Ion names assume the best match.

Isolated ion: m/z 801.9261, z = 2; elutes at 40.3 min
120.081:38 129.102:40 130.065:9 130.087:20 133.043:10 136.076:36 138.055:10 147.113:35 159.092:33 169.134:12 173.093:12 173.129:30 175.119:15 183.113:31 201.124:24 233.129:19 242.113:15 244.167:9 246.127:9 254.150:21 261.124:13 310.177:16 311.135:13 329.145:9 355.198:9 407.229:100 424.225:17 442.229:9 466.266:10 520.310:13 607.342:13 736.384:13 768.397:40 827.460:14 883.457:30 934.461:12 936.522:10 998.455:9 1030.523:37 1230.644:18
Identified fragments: 147.113 (y1 +K); 310.177 (y2 +Y); 407.229 (y3 +P); 520.310 (y4 +L); 607.342 (y5 +S); 736.384 (y6 +E); 883.457 (y7 +F); 442.229 (y7 2+); 1030.523 (y8 +F); 1230.644 (y10 +SL); 201.124 (b2 +IS); 129.102 (y1-H2O); 130.087 (y1-NH3); 183.113 (b2-H2O); 254.150 (b3-H2O); 355.198 (b4-H2O); 173.129 (a2); 244.167 (a3); 173.093 (AT internal); 233.129 (PY-CO internal); 261.124 (PY internal); 120.081 (immonium F); 136.076 (immonium Y)
Leading candidate: ISATSLFFESLPYK - 99%
Modifications: none; Elemental formula: C77H115N15O22; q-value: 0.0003; Source protein: Serine hydroxymethyltransferase (M513_11586, A0A085LRE6); Measured neutral mass: 1601.838 Da; Order not shown by the fragments: I1-S2, A3-T4, S5-L6

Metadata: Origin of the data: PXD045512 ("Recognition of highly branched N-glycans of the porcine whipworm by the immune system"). The sample comes from Trichuris suis. For digestion, trypsin was used. Data acquired on Q Exactive.